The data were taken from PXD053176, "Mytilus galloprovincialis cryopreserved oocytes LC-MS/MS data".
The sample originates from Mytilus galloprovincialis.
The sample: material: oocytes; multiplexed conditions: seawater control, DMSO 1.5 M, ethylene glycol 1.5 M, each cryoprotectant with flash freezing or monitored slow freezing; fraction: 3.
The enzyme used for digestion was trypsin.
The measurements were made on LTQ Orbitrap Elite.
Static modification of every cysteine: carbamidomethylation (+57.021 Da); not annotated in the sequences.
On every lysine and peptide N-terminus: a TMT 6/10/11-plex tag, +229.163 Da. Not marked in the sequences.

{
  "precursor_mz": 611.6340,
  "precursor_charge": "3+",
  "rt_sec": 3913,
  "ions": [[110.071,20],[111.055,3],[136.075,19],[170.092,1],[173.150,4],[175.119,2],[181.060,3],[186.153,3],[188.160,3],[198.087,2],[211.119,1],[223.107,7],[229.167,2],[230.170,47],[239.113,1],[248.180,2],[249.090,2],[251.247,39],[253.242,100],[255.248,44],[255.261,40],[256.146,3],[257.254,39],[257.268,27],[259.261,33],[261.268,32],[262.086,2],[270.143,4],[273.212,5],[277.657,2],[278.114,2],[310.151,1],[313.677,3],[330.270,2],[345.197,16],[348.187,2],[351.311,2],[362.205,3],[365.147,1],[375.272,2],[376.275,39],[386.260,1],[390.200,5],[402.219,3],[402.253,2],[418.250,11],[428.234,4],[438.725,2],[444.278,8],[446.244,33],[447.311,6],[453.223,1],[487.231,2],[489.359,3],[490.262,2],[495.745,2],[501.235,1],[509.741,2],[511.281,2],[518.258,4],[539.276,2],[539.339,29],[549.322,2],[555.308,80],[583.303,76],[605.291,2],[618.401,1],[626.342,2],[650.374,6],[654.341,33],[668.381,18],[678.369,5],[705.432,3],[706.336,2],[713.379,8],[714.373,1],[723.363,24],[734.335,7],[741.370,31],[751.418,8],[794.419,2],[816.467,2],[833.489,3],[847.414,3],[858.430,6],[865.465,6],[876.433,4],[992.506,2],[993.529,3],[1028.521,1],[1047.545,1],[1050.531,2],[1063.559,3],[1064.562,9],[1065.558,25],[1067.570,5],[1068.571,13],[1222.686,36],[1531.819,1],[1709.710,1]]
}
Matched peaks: 555.308 is a3 | 583.303 is b3 | 230.170 is whole tag | 376.275 is y1 | 654.341 is b4 | 446.244 is b2 | 741.370 is b5 | 539.339 is y2 | 723.363 is b5-H2O | 110.071 is immonium H | 136.075 is immonium Y | 668.381 is y3 | 345.197 is b1 | 418.250 is a2 | 713.379 is a5 | 751.418 is y4-CH4SO | 865.465 is y5-CH4SO | 650.374 is y3-H2O | 428.234 is b2-H2O | 626.342 is a4 | 509.741 is b7²⁺ | 310.151 is int(THA) | 1028.521 is y6-CH4SO | 365.147 is int(SYN)
Putative peptide: DTHASYNM[+15.9949]EYK [99%]
PTMs: oxidation on M8
Calculated mass: 1831.8816 Da
Error: -0.8 ppm
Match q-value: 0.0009
Source protein: Vitellogenin domain-containing protein (MGAL_10B034052, A0A8B6EE10)
Location: 590-600